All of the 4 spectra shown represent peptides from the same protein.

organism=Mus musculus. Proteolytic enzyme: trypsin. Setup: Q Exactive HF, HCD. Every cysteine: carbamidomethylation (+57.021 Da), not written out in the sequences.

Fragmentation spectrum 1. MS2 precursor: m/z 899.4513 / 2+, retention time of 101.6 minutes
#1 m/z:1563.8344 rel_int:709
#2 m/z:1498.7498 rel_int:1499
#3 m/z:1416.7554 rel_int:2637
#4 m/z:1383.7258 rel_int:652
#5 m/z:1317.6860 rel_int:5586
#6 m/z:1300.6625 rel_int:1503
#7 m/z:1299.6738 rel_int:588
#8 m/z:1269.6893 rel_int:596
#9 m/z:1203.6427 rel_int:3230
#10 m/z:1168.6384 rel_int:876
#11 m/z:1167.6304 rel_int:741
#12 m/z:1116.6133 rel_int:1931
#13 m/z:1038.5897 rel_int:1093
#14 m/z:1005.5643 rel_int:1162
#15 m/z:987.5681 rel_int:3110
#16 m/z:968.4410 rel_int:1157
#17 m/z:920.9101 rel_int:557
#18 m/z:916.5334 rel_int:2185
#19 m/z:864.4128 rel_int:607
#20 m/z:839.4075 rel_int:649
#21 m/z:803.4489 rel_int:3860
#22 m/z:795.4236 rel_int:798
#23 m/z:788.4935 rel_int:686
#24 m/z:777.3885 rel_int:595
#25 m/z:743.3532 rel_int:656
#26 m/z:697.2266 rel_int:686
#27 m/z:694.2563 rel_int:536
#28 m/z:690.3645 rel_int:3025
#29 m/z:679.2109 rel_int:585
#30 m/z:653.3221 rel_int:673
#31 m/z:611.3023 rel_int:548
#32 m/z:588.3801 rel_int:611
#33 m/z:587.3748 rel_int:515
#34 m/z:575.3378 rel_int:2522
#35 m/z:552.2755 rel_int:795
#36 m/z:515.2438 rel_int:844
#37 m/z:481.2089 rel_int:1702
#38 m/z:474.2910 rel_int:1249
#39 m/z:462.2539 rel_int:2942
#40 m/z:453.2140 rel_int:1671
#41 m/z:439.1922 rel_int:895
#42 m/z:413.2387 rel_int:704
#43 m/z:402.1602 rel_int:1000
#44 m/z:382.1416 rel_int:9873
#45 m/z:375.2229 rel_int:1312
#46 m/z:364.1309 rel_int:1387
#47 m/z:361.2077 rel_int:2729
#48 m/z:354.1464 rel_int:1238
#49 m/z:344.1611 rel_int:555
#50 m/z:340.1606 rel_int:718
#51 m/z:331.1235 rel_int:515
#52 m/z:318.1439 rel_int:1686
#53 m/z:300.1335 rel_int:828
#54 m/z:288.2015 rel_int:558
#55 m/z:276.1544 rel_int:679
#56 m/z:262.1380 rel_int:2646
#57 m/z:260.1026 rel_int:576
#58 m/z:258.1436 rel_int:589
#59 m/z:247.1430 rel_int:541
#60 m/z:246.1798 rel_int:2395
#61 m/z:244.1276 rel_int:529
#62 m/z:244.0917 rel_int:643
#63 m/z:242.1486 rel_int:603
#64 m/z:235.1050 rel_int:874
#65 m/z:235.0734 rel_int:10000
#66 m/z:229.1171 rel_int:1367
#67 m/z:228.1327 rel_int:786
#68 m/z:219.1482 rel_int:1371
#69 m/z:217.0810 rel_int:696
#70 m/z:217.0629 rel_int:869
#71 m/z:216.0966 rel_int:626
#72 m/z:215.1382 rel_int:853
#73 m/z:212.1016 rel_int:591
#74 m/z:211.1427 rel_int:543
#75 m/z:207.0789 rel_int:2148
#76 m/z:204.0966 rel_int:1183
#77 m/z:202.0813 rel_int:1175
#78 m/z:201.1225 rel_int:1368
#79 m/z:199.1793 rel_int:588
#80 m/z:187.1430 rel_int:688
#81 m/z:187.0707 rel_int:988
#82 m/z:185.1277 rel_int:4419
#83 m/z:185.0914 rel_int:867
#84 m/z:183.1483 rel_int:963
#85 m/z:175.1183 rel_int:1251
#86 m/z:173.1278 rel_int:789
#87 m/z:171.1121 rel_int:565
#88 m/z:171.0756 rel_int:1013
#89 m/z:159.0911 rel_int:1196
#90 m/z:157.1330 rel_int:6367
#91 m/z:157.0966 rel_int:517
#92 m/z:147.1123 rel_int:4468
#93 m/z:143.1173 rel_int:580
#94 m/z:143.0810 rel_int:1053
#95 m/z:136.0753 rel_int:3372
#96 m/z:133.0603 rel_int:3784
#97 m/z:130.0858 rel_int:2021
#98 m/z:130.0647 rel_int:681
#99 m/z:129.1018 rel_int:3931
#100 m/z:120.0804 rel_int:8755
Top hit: M[+15.9949]SFVNSEAILDITDVK
P(correct): 0.99
Lower-ranked matches: nothing close
Fragment matches:
120.0804 → imm. F
129.1018 → y1-H2O
130.0858 → y1-NH3
147.1123 → y1
157.1330 → internal AI-CO
171.0756 → b2-CH4SO
185.1277 → internal AI
187.1430 → internal IT-CO
201.1225 → internal LD-CO
202.0813 → internal NS
207.0789 → a2
215.1382 → internal IT
217.0629 → b2-H2O
217.0810 → internal SE
219.1482 → internal FV-CO
229.1171 → internal LD
235.0734 → b2
235.1050 → internal SF
246.1798 → y2
247.1430 → internal FV
318.1439 → b3-CH4SO
331.1235 → internal NSE
354.1464 → a3
361.2077 → y3
364.1309 → b3-H2O
382.1416 → b3
402.1602 → internal NSEA
413.2387 → internal AILD
453.2140 → a4
462.2539 → y4
481.2089 → b4
575.3378 → y5
690.3645 → y6
803.4489 → y7
916.5334 → y8
987.5681 → y9
1116.6133 → y10
1203.6427 → y11
1299.6738 → y12-H2O
1300.6625 → y12-NH3
1317.6860 → y12
1416.7554 → y13
1563.8344 → y14

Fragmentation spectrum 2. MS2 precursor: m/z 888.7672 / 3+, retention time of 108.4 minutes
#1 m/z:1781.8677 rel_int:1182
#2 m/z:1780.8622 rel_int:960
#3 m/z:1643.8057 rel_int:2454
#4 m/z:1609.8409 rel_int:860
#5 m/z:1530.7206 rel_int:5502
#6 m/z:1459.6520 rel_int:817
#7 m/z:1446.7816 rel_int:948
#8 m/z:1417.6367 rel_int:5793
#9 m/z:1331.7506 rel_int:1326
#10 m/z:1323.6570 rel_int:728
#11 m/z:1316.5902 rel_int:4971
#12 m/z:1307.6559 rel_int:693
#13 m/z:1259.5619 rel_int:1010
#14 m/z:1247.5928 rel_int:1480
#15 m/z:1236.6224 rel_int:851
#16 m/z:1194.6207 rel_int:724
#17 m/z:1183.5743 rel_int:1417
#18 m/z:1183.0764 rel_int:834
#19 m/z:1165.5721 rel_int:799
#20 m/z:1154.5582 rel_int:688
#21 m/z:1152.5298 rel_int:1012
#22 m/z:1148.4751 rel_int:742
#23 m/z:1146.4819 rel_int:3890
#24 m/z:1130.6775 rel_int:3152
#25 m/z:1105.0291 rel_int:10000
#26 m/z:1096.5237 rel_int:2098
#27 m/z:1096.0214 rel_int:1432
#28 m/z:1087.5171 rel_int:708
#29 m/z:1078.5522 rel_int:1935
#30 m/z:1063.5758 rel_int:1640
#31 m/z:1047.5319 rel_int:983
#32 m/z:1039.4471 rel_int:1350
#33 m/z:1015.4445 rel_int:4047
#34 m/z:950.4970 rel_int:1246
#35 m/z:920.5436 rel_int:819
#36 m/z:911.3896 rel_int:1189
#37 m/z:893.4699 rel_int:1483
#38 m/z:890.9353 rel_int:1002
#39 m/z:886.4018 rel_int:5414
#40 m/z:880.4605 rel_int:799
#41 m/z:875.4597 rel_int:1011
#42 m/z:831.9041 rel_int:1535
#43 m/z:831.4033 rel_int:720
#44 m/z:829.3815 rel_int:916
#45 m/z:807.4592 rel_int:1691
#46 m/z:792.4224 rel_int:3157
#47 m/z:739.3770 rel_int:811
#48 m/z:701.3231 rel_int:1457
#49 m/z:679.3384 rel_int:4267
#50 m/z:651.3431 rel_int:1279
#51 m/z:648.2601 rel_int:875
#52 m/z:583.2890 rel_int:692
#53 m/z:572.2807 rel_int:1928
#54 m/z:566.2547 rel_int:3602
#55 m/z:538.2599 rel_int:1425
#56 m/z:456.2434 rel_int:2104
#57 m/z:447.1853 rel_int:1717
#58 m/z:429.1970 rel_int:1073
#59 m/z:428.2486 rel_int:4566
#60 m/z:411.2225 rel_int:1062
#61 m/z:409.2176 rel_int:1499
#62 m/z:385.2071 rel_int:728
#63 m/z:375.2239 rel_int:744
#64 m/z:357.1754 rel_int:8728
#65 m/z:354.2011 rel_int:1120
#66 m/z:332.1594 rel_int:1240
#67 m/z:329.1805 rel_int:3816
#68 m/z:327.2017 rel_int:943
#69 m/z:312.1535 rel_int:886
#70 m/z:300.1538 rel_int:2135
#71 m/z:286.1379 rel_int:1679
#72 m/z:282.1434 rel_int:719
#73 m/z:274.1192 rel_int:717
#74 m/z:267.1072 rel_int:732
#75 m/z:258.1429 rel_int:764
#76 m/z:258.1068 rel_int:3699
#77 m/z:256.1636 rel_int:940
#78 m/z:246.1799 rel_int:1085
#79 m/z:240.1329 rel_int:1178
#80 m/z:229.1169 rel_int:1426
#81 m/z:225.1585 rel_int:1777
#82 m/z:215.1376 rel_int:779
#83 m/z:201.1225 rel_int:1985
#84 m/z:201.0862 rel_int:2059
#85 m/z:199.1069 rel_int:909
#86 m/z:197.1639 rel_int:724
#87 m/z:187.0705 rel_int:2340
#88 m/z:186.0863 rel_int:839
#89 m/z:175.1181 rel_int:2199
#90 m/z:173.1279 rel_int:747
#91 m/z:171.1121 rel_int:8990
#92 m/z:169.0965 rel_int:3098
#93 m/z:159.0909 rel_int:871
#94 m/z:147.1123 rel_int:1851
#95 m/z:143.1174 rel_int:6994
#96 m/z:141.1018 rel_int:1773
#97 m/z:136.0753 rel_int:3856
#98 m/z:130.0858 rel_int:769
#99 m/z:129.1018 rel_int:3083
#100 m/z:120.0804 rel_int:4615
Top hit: VAEGVPTTEHLLTGLMEGQEYSFR
P(correct): 0.99
Lower-ranked matches: nothing close
Fragment matches:
120.0804 → imm. F
136.0753 → imm. Y
143.1174 → a2
171.1121 → b2
175.1181 → y1
186.0863 → internal GQ
187.0705 → internal EG
199.1069 → internal PT
201.0862 → internal AE
215.1376 → internal LT
258.1068 → internal QE
267.1072 → internal EH
282.1434 → b3-H2O
286.1379 → internal EGV
300.1538 → b3
329.1805 → a4
357.1754 → b4
409.2176 → y3
428.2486 → a5
429.1970 → internal PTTE
456.2434 → b5
566.2547 → internal PTTEH
572.2807 → y4
679.3384 → internal PTTEHL
701.3231 → y5
829.3815 → y6
886.4018 → y7
890.9353 → y15(2+)
1015.4445 → y8
1096.0214 → y19-H2O(2+)
1096.5237 → y19-NH3(2+)
1105.0291 → y19(2+)
1146.4819 → y9
1154.5582 → y20(2+)
1183.0764 → y21(2+)
1183.5743 → y21(2+) isotope
1247.5928 → y22(2+)
1259.5619 → y10
1316.5902 → y11
1417.6367 → y12
1530.7206 → y13
1643.8057 → y14
1780.8622 → y15
1781.8677 → y15 isotope

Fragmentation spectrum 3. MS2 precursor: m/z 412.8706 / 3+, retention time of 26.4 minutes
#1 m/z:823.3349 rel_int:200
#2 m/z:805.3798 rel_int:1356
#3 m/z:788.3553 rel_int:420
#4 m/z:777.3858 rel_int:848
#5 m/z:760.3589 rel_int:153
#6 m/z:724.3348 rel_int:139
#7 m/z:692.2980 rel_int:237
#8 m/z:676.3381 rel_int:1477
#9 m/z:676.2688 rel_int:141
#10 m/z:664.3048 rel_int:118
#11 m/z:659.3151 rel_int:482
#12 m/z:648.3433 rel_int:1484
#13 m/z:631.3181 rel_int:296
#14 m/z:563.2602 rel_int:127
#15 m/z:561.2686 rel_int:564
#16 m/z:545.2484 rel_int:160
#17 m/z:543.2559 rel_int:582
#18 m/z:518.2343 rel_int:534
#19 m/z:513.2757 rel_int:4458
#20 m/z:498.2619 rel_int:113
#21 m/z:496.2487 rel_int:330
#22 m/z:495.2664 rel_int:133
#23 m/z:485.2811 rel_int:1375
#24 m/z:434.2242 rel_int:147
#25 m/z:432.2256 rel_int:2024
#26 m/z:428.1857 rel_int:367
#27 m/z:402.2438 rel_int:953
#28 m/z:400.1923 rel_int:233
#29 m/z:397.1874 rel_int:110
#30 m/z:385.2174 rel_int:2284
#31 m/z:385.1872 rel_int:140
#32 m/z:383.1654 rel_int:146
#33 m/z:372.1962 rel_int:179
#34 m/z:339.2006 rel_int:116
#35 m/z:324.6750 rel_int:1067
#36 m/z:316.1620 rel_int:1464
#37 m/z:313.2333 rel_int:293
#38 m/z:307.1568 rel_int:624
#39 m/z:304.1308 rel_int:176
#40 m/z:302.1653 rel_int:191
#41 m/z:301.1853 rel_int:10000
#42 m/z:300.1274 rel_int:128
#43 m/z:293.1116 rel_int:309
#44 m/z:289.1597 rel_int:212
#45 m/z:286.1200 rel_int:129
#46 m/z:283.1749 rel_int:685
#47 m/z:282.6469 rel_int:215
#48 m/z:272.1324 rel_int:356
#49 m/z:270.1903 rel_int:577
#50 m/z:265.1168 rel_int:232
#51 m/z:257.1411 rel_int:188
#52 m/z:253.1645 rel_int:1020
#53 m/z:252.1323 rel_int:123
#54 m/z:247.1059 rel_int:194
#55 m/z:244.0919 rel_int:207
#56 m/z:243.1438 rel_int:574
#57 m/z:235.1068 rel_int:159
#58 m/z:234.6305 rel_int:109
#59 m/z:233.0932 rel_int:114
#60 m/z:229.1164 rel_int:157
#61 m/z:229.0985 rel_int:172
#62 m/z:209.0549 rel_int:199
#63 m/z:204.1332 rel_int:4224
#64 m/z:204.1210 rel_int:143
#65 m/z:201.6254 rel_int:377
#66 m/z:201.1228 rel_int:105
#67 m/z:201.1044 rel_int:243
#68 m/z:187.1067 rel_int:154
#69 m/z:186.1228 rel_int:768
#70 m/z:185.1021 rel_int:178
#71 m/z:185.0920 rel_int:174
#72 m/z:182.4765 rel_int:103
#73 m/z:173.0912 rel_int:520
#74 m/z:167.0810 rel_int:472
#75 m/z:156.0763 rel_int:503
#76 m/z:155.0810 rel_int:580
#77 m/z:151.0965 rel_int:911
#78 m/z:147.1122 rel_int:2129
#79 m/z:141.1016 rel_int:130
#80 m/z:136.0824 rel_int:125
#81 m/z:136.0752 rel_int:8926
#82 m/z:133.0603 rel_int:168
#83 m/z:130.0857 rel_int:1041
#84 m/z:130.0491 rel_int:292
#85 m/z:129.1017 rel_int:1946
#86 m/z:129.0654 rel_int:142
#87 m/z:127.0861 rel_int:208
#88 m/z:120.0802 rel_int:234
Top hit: IRDQYEMPGK
P(correct): 0.99
Lower-ranked matches: nothing close
Fragment matches:
127.0861 → b2-NH3(2+)
129.1017 → y1-H2O
130.0857 → y1-NH3
136.0752 → imm. Y
147.1122 → y1
151.0965 → y3(2+)
155.0810 → internal PG
186.1228 → y2-H2O
187.1067 → y2-NH3
201.1044 → internal MP-CO
204.1332 → y2
229.0985 → internal MP
244.0919 → internal DQ
253.1645 → b2-NH3
257.1411 → b4(2+)
265.1168 → internal YE-CO
270.1903 → b2
272.1324 → y5-H2O(2+)
283.1749 → y3-H2O
286.1200 → internal MPG
293.1116 → internal YE
301.1853 → y3
385.2174 → b3
400.1923 → internal RDQ
432.2256 → y4
485.2811 → a4
495.2664 → b4-H2O
496.2487 → b4-NH3
513.2757 → b4
543.2559 → y5-H2O
561.2686 → y5
648.3433 → a5
659.3151 → b5-NH3
676.3381 → b5
724.3348 → y6
777.3858 → a6
788.3553 → b6-NH3
805.3798 → b6

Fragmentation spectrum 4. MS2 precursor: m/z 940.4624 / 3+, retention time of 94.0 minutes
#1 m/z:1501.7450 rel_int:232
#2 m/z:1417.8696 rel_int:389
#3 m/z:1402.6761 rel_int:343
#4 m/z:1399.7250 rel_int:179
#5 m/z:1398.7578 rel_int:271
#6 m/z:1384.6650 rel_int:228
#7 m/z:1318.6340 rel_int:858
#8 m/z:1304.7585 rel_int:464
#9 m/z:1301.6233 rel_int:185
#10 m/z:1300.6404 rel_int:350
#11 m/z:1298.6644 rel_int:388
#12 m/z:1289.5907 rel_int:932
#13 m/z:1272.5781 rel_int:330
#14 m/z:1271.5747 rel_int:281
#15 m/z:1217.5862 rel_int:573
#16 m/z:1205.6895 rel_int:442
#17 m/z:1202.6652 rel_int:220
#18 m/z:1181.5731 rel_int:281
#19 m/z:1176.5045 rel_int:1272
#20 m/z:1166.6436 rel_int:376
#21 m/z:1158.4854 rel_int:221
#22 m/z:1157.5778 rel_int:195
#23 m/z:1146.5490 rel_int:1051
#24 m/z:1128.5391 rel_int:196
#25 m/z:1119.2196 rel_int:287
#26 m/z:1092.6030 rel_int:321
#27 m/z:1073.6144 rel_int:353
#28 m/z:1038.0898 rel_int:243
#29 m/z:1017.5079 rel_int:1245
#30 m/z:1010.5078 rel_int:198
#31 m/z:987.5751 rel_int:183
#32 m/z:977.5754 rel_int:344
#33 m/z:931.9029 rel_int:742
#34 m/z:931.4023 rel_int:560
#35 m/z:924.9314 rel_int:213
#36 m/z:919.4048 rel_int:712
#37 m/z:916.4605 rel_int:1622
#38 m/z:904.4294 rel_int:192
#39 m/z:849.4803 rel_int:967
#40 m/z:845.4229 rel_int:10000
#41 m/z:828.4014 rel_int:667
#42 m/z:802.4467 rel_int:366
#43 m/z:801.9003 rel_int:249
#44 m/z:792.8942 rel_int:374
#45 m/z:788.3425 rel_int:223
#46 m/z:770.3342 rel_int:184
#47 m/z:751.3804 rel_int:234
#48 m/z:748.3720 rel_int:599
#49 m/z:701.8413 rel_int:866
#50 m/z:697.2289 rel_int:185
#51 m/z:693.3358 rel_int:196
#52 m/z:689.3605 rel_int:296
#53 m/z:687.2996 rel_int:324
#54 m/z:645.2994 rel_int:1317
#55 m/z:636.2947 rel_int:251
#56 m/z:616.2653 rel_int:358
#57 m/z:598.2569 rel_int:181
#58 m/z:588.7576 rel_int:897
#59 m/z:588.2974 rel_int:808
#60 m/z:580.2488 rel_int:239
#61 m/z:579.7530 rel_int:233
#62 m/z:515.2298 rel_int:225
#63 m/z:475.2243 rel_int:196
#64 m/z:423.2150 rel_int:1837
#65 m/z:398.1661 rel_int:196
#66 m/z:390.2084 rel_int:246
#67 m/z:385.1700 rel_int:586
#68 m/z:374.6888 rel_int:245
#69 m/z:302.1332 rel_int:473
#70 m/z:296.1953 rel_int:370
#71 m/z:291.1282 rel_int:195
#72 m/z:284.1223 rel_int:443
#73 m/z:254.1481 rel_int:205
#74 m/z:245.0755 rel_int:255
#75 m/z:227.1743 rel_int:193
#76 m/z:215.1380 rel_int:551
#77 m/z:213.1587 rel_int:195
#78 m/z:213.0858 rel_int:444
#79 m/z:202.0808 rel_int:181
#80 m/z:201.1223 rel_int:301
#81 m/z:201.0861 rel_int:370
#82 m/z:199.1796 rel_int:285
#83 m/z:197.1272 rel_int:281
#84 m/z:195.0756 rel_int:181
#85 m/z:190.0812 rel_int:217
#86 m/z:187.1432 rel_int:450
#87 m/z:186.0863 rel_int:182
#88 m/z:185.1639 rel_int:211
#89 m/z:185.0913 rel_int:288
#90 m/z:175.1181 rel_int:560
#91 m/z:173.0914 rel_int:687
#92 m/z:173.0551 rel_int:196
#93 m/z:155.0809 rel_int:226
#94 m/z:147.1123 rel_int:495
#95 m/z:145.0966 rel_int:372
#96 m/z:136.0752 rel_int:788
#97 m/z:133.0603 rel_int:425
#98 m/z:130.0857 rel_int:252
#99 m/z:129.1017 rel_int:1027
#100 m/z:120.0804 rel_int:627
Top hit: ATNGSGQATSTAELLVTAETAPPNFSQR
P(correct): 0.99
Lower-ranked matches: nothing close
Fragment matches:
120.0804 → imm. F
145.0966 → a2
155.0809 → b2-H2O
173.0914 → b2
175.1181 → y1
185.1639 → internal LV-CO
186.0863 → internal GQ
199.1796 → internal LL-CO
201.0861 → internal AE
201.1223 → internal VT
202.0808 → internal GSG
213.1587 → internal LV
227.1743 → internal LL
284.1223 → internal TAE-H2O
302.1332 → internal TAE
374.6888 → y6(2+)
390.2084 → y3
423.2150 → y7(2+)
598.2569 → b7-H2O
616.2653 → b7
687.2996 → b8
748.3720 → y6
770.3342 → b9-H2O
788.3425 → b9
828.4014 → y7-NH3
845.4229 → y7
916.4605 → y8
1017.5079 → y9
1128.5391 → y10-H2O
1146.5490 → y10
1157.5778 → y22-H2O(2+)
1176.5045 → b13
1217.5862 → y11
1271.5747 → b14-H2O
1272.5781 → b14-H2O isotope
1289.5907 → b14
1318.6340 → y12
1384.6650 → b15-H2O
1402.6761 → b15
1501.7450 → b16

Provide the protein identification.
Titin (Ttn, A2ASS6).